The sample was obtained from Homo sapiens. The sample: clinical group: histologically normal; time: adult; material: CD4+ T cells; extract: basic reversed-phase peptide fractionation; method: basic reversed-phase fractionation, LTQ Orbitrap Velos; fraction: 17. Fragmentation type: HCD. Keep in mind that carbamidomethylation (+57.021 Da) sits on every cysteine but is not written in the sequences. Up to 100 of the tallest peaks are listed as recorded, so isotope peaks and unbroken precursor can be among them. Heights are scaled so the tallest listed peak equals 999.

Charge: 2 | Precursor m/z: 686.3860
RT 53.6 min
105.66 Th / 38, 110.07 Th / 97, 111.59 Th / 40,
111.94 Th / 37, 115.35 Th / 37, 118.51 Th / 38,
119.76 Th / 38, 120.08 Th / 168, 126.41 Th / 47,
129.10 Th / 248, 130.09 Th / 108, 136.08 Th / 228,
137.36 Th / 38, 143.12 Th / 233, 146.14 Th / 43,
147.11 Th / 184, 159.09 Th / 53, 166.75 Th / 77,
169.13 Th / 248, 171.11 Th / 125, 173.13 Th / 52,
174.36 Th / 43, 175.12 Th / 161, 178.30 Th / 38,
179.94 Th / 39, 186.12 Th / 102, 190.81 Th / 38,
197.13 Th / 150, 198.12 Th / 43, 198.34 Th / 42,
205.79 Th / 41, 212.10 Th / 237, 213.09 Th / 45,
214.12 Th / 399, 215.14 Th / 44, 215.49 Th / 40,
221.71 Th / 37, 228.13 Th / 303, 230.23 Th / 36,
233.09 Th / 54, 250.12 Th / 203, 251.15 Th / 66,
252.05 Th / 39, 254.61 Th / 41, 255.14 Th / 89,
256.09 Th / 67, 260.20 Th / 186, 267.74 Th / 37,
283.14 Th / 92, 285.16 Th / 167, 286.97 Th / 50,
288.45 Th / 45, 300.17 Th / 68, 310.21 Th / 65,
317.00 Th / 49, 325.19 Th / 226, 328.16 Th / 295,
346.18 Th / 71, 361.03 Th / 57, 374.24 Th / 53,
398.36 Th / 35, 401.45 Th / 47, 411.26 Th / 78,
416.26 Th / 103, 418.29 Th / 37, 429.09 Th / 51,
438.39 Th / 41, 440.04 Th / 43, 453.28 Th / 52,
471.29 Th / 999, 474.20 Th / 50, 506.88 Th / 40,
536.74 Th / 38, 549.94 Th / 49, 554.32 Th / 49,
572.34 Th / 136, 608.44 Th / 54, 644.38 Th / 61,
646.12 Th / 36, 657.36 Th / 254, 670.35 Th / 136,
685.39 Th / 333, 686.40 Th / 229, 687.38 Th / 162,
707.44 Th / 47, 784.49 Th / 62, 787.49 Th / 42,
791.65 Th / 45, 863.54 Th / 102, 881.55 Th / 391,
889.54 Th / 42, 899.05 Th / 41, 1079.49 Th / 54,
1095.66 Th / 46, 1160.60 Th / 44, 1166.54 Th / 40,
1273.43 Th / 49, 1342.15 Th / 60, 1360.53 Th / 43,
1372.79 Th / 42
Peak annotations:
| m/z | ion |
|---|---|
| 471.29 | y4 |
| 214.12 | b2 |
| 881.55 | y8 |
| 328.16 | b3 |
| 129.10 | y1-H2O |
| 136.08 | immonium Y |
| 325.19 | int. PNL |
| 260.20 | y2 |
| 147.11 | y1 |
| 572.34 | y5 |
| 130.09 | y1-NH3 |
| 186.12 | a2 |
| 863.54 | y8-H2O |
| 411.26 | int. PVLT |
| 300.17 | a3 |
| 310.21 | int. PVL |
| 784.49 | y7 |
| 453.28 | y4-H2O |
| 474.20 | b4-NH3 |
Peptide call: [+43.0058]-GINYPVLTPNLK, probability 99%
Molecular formula: C63H102N16O18 | Monoisotopic mass: 1370.7558 Da | Mass error: +1.2 ppm | Intensity explained: 39% | Source protein: Hydroxymethylglutaryl-CoA lyase, mitochondrial (HMGCL, P35914) | Position in protein: 100-111 | Taxon: Homo sapiens | Residues whose order the peaks leave open: G1-I2, V6-L7, P9-N10